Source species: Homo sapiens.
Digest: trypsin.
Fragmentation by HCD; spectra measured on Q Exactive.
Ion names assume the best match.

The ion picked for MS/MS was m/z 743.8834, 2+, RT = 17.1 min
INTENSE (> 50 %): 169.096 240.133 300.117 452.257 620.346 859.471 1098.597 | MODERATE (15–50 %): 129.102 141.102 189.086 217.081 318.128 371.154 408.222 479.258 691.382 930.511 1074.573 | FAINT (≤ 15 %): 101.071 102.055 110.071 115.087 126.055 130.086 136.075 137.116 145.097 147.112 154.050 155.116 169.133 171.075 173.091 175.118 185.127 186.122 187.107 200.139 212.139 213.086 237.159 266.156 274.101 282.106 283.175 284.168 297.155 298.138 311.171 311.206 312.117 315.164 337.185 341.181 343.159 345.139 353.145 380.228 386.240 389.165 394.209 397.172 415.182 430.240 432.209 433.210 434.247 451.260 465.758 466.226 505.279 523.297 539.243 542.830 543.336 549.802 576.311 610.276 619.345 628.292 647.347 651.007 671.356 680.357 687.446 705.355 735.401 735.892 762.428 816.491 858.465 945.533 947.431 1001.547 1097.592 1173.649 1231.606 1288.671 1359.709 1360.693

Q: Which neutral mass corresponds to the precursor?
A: 1485.752 Da, i.e. (m/z − 1.00728) × 2.

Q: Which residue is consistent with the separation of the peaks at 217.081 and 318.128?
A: The gap equals 101.047 and corresponds to threonine (T), which has a residue mass of 101.048.

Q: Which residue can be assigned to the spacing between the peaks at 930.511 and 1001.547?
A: With a residue mass of 71.037, alanine (A) matches the gap of 71.036.

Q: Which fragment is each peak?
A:
mz,ion
284.168,y2 +EK(+8.01)
452.257,y4 +PA
523.297,y5 +A
620.346,y6 +P
691.382,y7 +A
859.471,y9 +PA
430.240,y9^2
930.511,y10 +A
465.758,y10^2
1001.547,y11 +A
1098.597,y12 +P
549.802,y12^2
217.081,b2 +SE
318.128,b3 +T
389.165,b4 +A
628.292,b7 +PAA
137.116,y1-H2O
266.156,y2-H2O
434.247,y4-H2O
505.279,y5-H2O
576.311,y13-H2O^2
300.117,b3-H2O
371.154,b4-H2O
539.243,b6-H2O
610.276,b7-H2O
189.086,a2
141.102,internal AP-CO
145.097,internal TA-CO
169.096,internal AP
173.091,internal TA
240.133,internal APA
298.138,internal PAE
311.171,internal APAA
337.185,internal PAAP
341.181,internal TAPA
408.222,internal PAAPA
466.226,internal PAPAE
479.258,internal PAAPAA
102.055,imm. E

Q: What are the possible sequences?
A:
1) SETAPAAPAAPAPAEK(+8.01) 0.99

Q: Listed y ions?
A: y2, y4, y5, y6, y7, y9, y10, y11 and y12.